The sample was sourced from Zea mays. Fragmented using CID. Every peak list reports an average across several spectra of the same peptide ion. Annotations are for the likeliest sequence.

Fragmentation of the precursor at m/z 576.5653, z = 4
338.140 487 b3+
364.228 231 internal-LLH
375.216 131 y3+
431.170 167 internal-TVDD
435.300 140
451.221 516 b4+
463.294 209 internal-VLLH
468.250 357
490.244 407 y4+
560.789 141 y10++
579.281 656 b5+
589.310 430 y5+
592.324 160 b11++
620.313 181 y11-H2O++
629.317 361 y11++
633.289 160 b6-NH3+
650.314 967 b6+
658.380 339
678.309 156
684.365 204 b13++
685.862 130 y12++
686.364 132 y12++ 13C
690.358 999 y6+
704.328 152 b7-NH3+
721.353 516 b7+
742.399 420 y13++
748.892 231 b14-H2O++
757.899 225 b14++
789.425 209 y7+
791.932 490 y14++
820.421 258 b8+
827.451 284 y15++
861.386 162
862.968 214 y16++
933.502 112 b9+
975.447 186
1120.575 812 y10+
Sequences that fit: {"AHEIQAAVLLHPSFVTVDDIK": 0.99}
Calculated mass: 2302.2321 Da; Order taken from the database: A1-E3, P12-S13, D19-K21